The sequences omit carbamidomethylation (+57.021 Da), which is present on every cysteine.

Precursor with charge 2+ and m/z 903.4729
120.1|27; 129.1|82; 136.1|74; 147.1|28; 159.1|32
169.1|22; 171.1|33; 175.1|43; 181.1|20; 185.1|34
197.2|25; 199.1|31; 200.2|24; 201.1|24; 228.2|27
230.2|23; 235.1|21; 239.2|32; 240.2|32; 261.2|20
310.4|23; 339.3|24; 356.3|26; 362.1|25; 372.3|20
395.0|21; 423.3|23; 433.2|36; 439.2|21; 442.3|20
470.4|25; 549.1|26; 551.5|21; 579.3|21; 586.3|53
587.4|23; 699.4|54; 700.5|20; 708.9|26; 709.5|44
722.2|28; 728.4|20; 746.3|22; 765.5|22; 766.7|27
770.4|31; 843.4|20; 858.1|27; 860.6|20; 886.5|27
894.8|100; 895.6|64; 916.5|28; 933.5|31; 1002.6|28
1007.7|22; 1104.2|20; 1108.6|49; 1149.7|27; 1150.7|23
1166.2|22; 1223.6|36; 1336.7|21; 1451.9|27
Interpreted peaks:
mz,ion
120.1,Imm-F
175.1,y1
239.2,b2-H2O
240.2,b2-NH3
339.3,b3-NH3
356.3,b3
442.3,a4
470.4,b4
843.4,y7-NH3
860.6,y7
894.8,parent-H2O 2+
1007.7,y8
1108.6,y9
1223.6,y10
1336.7,y11
Sequence: QKVNLDTFSNEEILR
Certainty: 0.99
Also possible: none found
Modifications: none | Elemental formula: C78H128N22O27 | Theoretical neutral mass: 1804.9319 Da | Precursor error: -0.4 ppm | Bond coverage: 7 of 14 | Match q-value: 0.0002 | Measured neutral mass: 1804.931 Da | Stretches of unproven order: Q1-V3, S9-L14

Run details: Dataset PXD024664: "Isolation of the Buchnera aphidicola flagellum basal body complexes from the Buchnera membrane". Organism: Buchnera aphidicola str. APS (Acyrthosiphon pisum). The proteins were cleaved with trypsin. Instrument = Orbitrap Fusion. MS2 resolution: low (0.5 m/z tolerance).